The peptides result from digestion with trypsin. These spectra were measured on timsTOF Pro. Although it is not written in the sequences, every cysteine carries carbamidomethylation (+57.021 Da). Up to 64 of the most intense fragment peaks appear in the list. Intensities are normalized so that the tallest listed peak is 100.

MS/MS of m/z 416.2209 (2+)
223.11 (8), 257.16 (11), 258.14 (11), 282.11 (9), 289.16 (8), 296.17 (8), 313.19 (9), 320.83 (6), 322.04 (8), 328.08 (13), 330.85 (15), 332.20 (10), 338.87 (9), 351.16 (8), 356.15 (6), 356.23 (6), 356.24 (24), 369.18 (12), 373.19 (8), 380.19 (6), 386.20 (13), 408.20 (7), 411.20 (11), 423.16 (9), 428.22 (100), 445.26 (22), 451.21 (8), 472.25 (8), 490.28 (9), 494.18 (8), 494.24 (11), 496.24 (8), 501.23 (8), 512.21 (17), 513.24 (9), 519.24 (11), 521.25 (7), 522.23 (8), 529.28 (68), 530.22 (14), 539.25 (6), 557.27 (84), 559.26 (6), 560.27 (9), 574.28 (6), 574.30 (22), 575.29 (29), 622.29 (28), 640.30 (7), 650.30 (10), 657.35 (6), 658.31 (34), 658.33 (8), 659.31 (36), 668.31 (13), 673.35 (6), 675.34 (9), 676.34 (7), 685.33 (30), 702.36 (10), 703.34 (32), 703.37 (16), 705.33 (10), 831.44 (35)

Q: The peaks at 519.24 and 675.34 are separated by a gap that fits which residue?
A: The match is arginine (R): gap 156.10, residue mass 156.10.

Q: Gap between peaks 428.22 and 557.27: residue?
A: The spacing comes out at 129.05. That corresponds to glutamate (E), residue mass 129.04.

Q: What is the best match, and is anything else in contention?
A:
- GVRDEQK (prob. 95%)

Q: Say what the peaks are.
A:
* 519.24 = y4
* 675.34 = y5
* 313.19 = b3
* 428.22 = b4
* 557.27 = b5
* 685.33 = b6
* 258.14 = y2-NH3
* 386.20 = y3-H2O
* 501.23 = y4-H2O
* 658.31 = y5-NH3
* 296.17 = b3-NH3
* 411.20 = b4-NH3
* 539.25 = b5-H2O
* 668.31 = b6-NH3
* 529.28 = a5